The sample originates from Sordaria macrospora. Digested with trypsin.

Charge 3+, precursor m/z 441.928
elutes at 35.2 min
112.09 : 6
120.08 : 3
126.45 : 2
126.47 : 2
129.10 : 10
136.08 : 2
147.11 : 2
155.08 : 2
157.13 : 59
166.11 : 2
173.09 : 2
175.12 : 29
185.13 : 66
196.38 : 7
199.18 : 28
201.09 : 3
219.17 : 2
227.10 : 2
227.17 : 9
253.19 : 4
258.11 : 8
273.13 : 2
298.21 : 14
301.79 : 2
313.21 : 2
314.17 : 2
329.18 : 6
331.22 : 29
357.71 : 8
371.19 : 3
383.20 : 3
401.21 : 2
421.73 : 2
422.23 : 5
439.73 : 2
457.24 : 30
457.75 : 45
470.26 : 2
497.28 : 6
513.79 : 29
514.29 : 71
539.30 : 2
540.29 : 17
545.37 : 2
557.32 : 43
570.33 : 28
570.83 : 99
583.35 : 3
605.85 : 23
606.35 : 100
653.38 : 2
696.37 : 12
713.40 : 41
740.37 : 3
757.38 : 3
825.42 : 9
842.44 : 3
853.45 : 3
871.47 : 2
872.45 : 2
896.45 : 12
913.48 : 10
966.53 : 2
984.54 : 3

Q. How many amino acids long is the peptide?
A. Number of residues: 12.

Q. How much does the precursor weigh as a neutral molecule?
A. 1322.762 Da, the result of (m/z minus 1.00728) times 3.

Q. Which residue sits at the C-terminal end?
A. Arginine [R].

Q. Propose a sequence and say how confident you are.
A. IAIIAEGVPERR (very strong)

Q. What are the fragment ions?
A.
- 112.09: imm R-NH3
- 157.13: a2
- 166.11: y2^2+
- 173.09: internal-AE-CO
- 175.12: y1
- 185.13: b2
- 199.18: internal-II-CO
- 201.09: internal-AE
- 227.10: internal-PE
- 227.17: internal-II
- 258.11: internal-AEG
- 298.21: b3
- 313.21: y2-H2O
- 314.17: internal-IAE
- 331.22: y2
- 371.19: internal-IAEG
- 383.20: internal-PER
- 421.73: y7^2+
- 457.24: y8^2+
- 513.79: y9^2+
- 539.30: y4-H2O
- 540.29: y4-NH3
- 557.32: y4
- 570.33: y10^2+
- 605.85: y11^2+
- 696.37: y6-NH3
- 713.40: y6
- 825.42: y7-NH3
- 842.44: y7
- 896.45: y8-NH3
- 913.48: y8

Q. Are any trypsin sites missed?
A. Yes, 1: after R11.